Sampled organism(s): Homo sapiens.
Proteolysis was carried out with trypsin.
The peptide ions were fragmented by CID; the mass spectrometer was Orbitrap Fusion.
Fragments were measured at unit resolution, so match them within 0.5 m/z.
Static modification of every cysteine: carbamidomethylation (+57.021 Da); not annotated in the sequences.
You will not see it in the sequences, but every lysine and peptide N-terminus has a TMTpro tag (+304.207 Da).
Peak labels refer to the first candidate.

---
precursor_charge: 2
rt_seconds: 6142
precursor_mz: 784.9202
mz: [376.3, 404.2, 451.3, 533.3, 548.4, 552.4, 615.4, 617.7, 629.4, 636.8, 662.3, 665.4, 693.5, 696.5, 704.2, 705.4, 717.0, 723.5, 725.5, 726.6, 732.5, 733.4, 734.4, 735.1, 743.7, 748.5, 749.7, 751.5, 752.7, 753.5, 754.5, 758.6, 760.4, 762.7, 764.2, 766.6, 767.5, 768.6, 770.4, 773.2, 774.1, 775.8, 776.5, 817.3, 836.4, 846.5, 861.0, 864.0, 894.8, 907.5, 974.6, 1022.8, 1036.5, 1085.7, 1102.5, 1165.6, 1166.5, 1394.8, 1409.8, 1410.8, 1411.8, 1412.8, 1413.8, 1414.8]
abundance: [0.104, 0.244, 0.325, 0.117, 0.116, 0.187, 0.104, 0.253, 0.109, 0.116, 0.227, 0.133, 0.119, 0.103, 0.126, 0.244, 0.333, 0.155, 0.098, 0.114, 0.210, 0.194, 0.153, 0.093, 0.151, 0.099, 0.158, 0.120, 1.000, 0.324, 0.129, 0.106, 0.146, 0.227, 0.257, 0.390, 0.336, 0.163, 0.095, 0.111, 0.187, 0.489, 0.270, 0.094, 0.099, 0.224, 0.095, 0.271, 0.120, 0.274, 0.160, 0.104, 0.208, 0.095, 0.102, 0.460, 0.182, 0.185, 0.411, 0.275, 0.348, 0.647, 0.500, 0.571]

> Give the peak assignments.
723.5 y5, 836.4 y6 +I, 907.5 y7 +A, 1036.5 y8 +E, 1165.6 y9 +E, 404.2 b1 +V, 533.3 b2 +E, 662.3 b3 +E, 846.5 b5 +AI, 974.6 b6 +Q, 1102.5 b7 +Q, 1394.8 b9 +YE, 1085.7 b7-NH3, 376.3 a1, 705.4 a4, 775.8 precursor-H2O 2+, 1166.5 y9 isotope

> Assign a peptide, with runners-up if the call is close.
- VEEAIQQYER, secure

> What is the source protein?
Kinesin-like protein KIF20B (KIF20B, Q96Q89), residues 1353 to 1362.

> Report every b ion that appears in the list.
b1, b2, b3, b5, b6, b7 and b9.

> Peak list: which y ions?
y5, y6, y7, y8 and y9.